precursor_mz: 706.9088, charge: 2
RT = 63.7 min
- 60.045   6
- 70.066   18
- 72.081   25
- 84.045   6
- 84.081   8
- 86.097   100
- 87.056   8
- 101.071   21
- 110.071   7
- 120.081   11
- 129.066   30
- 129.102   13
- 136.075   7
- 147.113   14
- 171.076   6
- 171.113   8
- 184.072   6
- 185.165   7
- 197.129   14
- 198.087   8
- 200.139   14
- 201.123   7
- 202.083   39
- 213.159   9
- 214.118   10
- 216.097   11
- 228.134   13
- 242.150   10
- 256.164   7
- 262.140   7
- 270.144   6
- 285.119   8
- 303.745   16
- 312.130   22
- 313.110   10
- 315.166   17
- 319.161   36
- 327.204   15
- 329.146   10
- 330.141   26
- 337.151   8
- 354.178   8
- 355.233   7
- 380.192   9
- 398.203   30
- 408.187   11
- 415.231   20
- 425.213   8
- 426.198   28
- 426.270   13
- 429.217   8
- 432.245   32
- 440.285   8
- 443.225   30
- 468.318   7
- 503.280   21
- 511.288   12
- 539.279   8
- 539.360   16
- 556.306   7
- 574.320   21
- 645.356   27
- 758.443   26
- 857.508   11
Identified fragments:
| m/z | ion |
|---|---|
| 60.045 | immonium S |
| 72.081 | immonium V |
| 84.081 | immonium K-NH3 |
| 86.097 | immonium L/I |
| 87.056 | immonium N |
| 101.071 | a2 |
| 129.066 | b2 |
| 129.102 | y1-H2O |
| 147.113 | y1 |
| 171.113 | int(IG) |
| 184.072 | int(SN-H2O) |
| 185.165 | int(LV-CO) |
| 198.087 | b3-H2O |
| 200.139 | int(NI-CO) |
| 202.083 | int(SN) |
| 213.159 | int(LV) |
| 214.118 | int(AAA) |
| 216.097 | b3 |
| 228.134 | int(NI) |
| 242.150 | int(AIG) |
| 256.164 | int(LAA) |
| 262.140 | y2 |
| 312.130 | b4-H2O |
| 313.110 | b4-NH3 |
| 315.166 | int(SNI) |
| 319.161 | y3 |
| 327.204 | int(LAAA) |
| 330.141 | b4 |
| 355.233 | int(VLAA) |
| 415.231 | a5 |
| 425.213 | b5-H2O |
| 426.198 | b5-NH3 |
| 432.245 | y4 |
| 440.285 | int(NILV) |
| 443.225 | b5 |
| 503.280 | y5 |
| 539.279 | b6-NH3 |
| 556.306 | b6 |
| 574.320 | y6 |
| 645.356 | y7 |
| 758.443 | y8 |
| 857.508 | y9 |
Sequence: GASNILVLAAAIGDK (99%)
Elemental formula: C62H109N17O20; Theoretical neutral mass: 1411.8035 Da; Explained intensity: 76%; Cleavages seen: 13 of 14; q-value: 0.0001; From protein: Alanine--tRNA ligase (alaS, A0ABM9MYZ5); Location: 815-829; Species: Fructobacillus tropaeoli; Neutral mass: 1411.803 Da; Order not shown by the fragments: G1-A2

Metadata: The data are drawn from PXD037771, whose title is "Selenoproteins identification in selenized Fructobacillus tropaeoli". The analysed material came from Fructobacillus tropaeoli. Conditions of this sample: strain: CRL 2034; material: cell-free extract; medium: MRSf; time: 24 h growth; extract: size-exclusion chromatography selenium peak fraction, trypsin digest. Digestion of the proteins employed trypsin. Instrument used: Q Exactive HF. Fragmentation used: HCD.